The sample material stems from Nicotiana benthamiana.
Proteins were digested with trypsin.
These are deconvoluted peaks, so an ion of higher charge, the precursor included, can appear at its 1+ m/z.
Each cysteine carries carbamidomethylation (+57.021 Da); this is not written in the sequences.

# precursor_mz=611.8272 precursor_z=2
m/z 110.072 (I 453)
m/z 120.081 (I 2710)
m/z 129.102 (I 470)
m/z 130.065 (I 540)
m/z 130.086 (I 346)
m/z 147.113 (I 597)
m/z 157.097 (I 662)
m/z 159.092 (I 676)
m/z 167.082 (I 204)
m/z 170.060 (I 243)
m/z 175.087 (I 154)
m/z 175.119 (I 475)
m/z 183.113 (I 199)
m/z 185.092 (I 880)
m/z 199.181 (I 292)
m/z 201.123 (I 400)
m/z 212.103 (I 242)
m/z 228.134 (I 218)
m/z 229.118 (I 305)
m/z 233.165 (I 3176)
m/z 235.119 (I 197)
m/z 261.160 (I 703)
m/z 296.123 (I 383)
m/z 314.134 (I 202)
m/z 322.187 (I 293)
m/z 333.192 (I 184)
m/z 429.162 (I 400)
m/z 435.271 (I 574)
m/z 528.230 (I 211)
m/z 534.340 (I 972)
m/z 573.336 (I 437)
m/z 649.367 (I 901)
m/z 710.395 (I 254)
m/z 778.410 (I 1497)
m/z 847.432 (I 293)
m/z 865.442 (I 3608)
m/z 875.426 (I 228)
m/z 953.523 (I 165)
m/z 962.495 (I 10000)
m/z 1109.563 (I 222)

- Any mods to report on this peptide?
  No reportable modification.

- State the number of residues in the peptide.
  Its length is 10 residues.

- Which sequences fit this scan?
  * LFPSEDVIFR (confident, 99%)

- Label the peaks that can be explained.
  175.119 y1
322.187 y2
435.271 y3
534.340 y4
649.367 y5
778.410 y6
865.442 y7
962.495 y8
1109.563 y9
261.160 b2
847.432 y7-H2O
233.165 a2
157.097 int(PS-CO)
167.082 int(PS-H2O)
185.092 int(PS)
296.123 int(PSE-H2O)
314.134 int(PSE)
429.162 int(PSED)
528.230 int(PSEDV)
120.081 immonium F

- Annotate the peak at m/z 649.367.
  The peak at m/z 649.367 is the ion y5, which here means the last 5 residues (DVIFR), charge 1+.